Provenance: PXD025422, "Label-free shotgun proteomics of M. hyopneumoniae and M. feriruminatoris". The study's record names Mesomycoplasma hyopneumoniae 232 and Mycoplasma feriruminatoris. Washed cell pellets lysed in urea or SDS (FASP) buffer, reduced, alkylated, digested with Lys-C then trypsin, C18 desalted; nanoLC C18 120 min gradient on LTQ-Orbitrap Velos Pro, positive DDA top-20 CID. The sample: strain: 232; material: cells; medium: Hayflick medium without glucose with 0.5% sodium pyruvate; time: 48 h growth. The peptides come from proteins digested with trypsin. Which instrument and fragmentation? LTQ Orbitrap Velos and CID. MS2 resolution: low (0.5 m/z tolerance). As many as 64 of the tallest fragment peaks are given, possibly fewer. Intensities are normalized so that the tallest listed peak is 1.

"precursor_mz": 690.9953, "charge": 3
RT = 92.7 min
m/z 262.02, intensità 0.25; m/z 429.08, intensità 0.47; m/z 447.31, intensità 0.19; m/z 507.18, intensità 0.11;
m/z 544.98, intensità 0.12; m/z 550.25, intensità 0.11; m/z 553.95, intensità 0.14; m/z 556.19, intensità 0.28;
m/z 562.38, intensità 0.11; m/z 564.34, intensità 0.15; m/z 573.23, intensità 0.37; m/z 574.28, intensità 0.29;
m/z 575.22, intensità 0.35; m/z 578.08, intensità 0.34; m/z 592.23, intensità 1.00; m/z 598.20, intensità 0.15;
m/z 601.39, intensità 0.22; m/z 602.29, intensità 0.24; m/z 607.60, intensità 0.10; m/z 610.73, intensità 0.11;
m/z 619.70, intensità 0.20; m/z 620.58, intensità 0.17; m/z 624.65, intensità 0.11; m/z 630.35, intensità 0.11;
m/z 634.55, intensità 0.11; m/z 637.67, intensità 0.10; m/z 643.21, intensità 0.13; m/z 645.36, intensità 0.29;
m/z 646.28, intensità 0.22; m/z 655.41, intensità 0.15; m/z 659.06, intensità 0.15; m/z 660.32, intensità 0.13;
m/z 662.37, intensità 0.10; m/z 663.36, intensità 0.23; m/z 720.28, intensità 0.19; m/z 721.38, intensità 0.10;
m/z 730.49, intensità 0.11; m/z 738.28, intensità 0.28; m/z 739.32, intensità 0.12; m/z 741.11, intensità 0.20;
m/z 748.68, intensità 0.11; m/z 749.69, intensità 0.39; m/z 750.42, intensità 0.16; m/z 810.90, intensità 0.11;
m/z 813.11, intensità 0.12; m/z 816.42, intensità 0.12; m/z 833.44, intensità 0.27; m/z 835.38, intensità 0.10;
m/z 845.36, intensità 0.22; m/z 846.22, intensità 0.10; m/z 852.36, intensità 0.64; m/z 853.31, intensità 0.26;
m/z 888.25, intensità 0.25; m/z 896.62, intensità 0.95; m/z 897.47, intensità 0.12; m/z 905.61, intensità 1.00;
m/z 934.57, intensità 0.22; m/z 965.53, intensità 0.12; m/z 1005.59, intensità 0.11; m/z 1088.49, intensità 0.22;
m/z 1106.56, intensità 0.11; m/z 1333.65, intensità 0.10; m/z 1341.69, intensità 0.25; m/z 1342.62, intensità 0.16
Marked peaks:
mz,ion
447.31,y4
575.22,y5
738.28,y6
852.36,y7
965.53,y8
562.38,y10++
619.70,y11++
749.69,y13++
905.61,y16++
262.02,b2
573.23,b5
720.28,b6
833.44,b7
1106.56,b10
1333.65,b12
813.11,b14++
934.57,b16++
896.62,y16-H2O++
556.19,b5-NH3
1088.49,b10-H2O
601.39,b11-H2O++
610.73,b11++ or y11-H2O++
721.38,b6 isotope
739.32,y6 isotope
853.31,y7 isotope
Proposed peptide: FNPDVFLDGTINYQDQGK
Conf.: 99%
Modifications: none; Molecular formula: C93H135N23O31; Error: -2.6 ppm; Intensity explained: 50%; Backbone bonds with an ion: 11 of 17; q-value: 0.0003; Neutral mass: 2069.964 Da; Residues whose order the peaks leave open: F1-N2, P3-V5, G9-T10, D15-Q16, G17-K18